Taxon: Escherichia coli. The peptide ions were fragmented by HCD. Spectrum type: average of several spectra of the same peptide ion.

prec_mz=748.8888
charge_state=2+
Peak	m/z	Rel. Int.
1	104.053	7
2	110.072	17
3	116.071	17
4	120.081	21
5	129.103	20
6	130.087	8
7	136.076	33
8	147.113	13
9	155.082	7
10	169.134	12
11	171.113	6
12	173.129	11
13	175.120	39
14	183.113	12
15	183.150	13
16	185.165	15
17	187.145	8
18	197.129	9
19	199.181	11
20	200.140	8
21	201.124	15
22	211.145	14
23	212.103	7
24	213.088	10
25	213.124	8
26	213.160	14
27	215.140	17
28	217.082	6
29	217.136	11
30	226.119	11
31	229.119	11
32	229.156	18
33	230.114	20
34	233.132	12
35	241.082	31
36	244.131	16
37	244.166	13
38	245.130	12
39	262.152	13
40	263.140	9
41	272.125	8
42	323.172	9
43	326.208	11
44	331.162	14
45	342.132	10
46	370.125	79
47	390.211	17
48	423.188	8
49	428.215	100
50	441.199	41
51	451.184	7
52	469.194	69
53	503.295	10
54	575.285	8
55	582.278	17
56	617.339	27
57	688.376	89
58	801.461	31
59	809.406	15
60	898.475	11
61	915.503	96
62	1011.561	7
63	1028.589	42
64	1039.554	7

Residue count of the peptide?
A total of 13 residues.

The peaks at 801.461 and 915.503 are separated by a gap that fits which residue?
gap=114.042; residue=asparagine (N); residue mass=114.043

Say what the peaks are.
175.12 (y1) | 262.15 (y2) | 390.21 (y3) | 503.30 (y4) | 617.34 (y5) | 688.38 (y6) | 801.46 (y7) | 915.50 (y8) | 1028.59 (y9) | 241.08 (b2) | 370.13 (b3) | 469.19 (b4) | 582.28 (b5) | 809.41 (b7) | 898.48 (y8-NH3) | 1011.56 (y9-NH3) | 451.18 (b4-H2O) | 213.09 (a2) | 342.13 (a3) | 441.20 (a4) | 185.17 (VI-CO internal) | 201.12 (EV-CO internal) | 213.16 (VI internal) | 229.12 (EV internal)

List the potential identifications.
Q(-17.03)EEVINIANIQSR, probability 99%

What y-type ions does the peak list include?
y1, y2, y3, y4, y5, y6, y7, y8 and y9.

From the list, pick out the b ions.
b2, b3, b4, b5 and b7.